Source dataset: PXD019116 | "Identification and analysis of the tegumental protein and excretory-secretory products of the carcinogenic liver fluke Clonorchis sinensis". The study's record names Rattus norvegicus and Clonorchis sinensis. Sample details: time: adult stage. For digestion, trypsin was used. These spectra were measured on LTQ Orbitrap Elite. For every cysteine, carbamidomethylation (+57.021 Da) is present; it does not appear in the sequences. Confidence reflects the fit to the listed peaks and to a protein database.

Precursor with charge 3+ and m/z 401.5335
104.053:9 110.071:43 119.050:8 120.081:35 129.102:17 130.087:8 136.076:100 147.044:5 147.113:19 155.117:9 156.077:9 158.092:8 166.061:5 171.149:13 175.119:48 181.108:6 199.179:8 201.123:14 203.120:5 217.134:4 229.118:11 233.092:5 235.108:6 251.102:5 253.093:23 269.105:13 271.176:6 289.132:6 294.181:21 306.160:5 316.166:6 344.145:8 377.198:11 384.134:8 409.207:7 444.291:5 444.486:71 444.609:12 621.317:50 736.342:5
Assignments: imm M 104.053, imm H 110.071, imm F 120.081, y1-NH3+ 158.092, a2+ 171.149, y1+ 175.119, y2-NH3+ 289.132, y2+ 306.160, PFA internal 316.166, y3+ 377.198, MHD internal 384.134, y5+ 621.317, y6+ 736.342
Top candidate: VVMHDPFAMR (0.99)
Calculated mass: 1201.5736 Da
Cleavages seen: 5 of 9
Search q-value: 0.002
Measured neutral mass: 1201.579 Da
Order taken from the database: V1-H4, P6-F7